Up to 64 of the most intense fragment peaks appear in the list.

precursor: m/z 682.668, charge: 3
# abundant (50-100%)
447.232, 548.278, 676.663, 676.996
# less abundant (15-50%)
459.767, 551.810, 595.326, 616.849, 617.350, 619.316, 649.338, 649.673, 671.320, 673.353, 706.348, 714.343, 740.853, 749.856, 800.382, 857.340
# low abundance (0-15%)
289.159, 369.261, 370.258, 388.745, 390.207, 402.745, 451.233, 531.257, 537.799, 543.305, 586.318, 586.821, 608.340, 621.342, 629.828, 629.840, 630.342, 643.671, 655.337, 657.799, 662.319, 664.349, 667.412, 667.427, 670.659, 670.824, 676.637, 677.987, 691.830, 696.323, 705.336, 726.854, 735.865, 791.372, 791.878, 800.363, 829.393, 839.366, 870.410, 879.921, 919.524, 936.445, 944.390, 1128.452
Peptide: RVLGQLHGGPSSC(triox)SATGTNR, strong, 90%
Modified residues: trioxidation on C13
Calculated mass: 2044.9708 Da
From protein: Protease 1 (P15636)
Species: Achromobacter lyticus
Neutral mass: 2044.982 Da
Ion assignments: 289.159 = y2 | 369.261 = b3 | 390.207 = y3 | 402.745 = b7++ | 447.232 = y4 | 459.767 = b9++ | 531.257 = y5-NH3 | 548.278 = y5 | 551.810 = b11++ | 586.318 = b12-H2O++ | 595.326 = b12++ | 619.316 = y6 | 667.427 = b6 | 670.824 = b13++ | 671.320 = b13++ M+1 | 676.663 = prec-H2O+++ | 676.996 = prec-NH3+++ | 705.336 = b14-H2O++ | 706.348 = y7 | 714.343 = b14++ | 740.853 = b15-H2O++ | 749.856 = b15++ | 791.372 = b16-H2O++ | 791.878 = b16-H2O++ M+1 | 800.382 = b16++ | 839.366 = y17++ | 857.340 = y8 | 870.410 = b18-H2O++ | 936.445 = b19++ | 1128.452 = y11

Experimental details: Derived from Candidatus Lokiarchaeum ossiferum. The peptides come from proteins digested with trypsin. Data acquired on timsTOF HT.